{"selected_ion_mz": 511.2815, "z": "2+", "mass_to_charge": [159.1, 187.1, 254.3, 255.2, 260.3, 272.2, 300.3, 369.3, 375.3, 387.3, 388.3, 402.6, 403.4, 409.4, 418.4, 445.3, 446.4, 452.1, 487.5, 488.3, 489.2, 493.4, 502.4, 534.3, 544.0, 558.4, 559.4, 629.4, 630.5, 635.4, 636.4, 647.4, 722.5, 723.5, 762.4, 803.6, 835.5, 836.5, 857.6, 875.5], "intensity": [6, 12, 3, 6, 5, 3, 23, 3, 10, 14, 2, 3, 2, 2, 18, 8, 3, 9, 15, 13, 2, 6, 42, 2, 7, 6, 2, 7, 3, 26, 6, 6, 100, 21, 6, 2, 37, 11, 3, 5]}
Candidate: DALSFLDIK
Posterior probability: 99%
Chemical formula: C47H76N10O15
Calculated mass: 1020.5492 Da
Explained intensity: 84%
Bond coverage: 7 of 8
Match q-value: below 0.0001
Protein: Metalloendopeptidase (A0A8W8I894)
Ion assignments: 159.1 is a2 | 187.1 is b2 | 260.3 is y2 | 272.2 is a3 | 300.3 is b3 | 369.3 is b4-H2O | 375.3 is y3 | 387.3 is b4 | 388.3 is b4 13C | 418.4 is y7^2 | 488.3 is y4 | 489.2 is y4 13C | 502.4 is prec-H2O^2 | 534.3 is b5 | 629.4 is b6-H2O | 630.5 is b6-H2O 13C | 635.4 is y5 | 636.4 is y5 13C | 647.4 is b6 | 722.5 is y6 | 723.5 is y6 13C | 762.4 is b7 | 835.5 is y7 | 836.5 is y7 13C | 857.6 is b8-H2O | 875.5 is b8

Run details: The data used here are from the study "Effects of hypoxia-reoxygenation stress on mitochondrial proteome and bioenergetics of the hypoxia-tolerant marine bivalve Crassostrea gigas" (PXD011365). The analysed material came from Magallana gigas. Sample conditions: material: gill mitochondria; extract: phosphoprotein-enriched mitochondrial proteins. The proteins underwent trypsin digestion. Expect fragment mass errors of up to 0.5 m/z.